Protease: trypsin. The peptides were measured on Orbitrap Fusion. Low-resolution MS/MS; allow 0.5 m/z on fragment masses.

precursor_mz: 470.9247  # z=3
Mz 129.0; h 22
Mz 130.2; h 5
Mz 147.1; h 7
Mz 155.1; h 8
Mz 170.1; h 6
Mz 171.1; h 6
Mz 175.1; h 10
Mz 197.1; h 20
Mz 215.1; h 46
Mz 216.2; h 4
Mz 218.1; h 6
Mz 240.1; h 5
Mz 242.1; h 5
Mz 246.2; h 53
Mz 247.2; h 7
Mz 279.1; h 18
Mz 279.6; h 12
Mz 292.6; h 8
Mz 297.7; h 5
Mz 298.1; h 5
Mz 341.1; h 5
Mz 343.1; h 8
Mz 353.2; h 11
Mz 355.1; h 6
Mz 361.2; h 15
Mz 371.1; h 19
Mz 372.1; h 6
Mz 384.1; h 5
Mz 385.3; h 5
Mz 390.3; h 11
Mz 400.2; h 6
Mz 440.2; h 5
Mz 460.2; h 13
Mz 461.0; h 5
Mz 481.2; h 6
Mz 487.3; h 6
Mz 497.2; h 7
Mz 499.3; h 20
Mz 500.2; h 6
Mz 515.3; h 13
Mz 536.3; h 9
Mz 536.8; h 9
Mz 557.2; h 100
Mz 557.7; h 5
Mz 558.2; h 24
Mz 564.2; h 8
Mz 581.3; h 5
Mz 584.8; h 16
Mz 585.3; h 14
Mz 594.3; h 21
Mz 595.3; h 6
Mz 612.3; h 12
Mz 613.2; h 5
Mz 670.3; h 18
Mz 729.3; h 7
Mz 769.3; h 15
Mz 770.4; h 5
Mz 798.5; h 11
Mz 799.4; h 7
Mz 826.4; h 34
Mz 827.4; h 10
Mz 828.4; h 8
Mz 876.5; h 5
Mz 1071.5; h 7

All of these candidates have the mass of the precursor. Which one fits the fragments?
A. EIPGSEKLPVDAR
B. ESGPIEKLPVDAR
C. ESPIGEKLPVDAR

Which one? A, EIPGSEKLPVDAR. The b and y ions that match come to 14 for A, 11 for B and 11 for C.

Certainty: very strong
Fragment ions: 557.2 y5, 246.2 y2, 215.1 a2, 826.4 a8, 499.3 y9-NH3^2 or y9-H2O^2, 371.1 b7^2, 279.1 y5^2, 670.3 y6, 584.8 y11^2, 361.2 y3, 460.2 y4, 798.5 y7, 390.3 y11^3, 175.1 y1, 536.3 y10^2, 343.1 y3-H2O, 1071.5 y10, 799.4 y7 13C, 298.1 b6-H2O^2